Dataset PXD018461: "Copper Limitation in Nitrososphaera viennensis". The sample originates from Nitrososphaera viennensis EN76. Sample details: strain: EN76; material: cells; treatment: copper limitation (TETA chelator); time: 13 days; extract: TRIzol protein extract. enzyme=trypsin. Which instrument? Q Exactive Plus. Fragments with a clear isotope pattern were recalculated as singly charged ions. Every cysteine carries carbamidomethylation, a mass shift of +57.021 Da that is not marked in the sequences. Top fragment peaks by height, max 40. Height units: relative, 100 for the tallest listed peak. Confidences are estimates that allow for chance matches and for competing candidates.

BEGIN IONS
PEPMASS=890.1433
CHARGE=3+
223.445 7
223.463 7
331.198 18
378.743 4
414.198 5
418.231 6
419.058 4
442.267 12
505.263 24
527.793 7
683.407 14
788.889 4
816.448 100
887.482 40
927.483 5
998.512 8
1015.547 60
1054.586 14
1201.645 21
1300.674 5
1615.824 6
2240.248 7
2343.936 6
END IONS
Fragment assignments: y_3 +PSK (331.20) | y_4 +S (418.23) | y_5 +S (505.26) | y_8 +PTI (816.45) | y_9 +A (887.48) | y_10 +Q (1015.55) | y_12 +SV (1201.65) | b_4 (442.27) | b_6 +LQ (683.41) | b_9 +KQD (1054.59) | b_9 2+ (527.79) | y_10-NH3 (998.51) | PSGAT internal (414.20)
Leading candidate: LAKELQKQDPSGATSVQAPTISSPSK
Assignment confidence: high, 90%
Modifications: none
Chemical formula: C114H194N32O41
Calculated mass: 2667.4079 Da
Precursor mass error: +0.1 ppm
Cleavages seen: 10 of 25
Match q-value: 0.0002
Source protein: Copper-containing nitrite reductase (NVIE_019250, A0A060HHW1)
Taxon: Nitrososphaera viennensis
Measured neutral mass: 2667.408 Da
Stretches of unproven order: L1-E4, L5-Q6, K7-D9, P10-T14, S15-V16, P19-I21, P24-K26